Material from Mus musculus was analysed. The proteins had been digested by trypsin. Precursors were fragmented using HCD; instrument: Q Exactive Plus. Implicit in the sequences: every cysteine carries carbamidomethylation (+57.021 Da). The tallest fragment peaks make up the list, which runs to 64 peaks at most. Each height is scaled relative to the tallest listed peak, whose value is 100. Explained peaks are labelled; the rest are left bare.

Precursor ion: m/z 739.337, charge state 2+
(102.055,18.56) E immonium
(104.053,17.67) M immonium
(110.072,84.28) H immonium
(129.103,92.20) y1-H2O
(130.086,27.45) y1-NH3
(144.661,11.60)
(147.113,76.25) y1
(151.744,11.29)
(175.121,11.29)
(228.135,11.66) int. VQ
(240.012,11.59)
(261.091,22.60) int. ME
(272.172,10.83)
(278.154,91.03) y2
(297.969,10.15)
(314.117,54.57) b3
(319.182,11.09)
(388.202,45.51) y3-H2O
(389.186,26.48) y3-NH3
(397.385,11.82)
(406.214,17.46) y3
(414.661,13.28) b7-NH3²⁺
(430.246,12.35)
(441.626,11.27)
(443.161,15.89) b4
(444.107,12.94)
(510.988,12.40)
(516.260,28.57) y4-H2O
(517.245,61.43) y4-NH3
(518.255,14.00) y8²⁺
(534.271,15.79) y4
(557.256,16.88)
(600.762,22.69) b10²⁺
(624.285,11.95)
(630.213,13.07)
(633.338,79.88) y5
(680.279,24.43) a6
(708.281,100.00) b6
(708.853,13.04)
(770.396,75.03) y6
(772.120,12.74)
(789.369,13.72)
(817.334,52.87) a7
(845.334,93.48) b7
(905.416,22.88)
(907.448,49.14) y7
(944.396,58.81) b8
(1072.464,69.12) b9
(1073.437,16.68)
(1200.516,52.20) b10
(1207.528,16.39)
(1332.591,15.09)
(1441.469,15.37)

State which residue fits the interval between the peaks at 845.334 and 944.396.
The spacing comes out at 99.062. That corresponds to valine (V), residue mass 99.068.

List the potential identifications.
(-17.03)-QAMEQHHVQQMK
Match confidence: secure

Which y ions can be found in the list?
y1, y2, y3, y4, y5, y6, y7 and y8.

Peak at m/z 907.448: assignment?
The annotation at m/z 907.448 is y7, which stands for the last 7 residues (HHVQQMK), charge 1+.

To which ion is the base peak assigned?
The ion at m/z 708.281 is b6, corresponding to the first 6 residues (QAMEQH), charge 1+.

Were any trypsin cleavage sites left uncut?
Count: 0.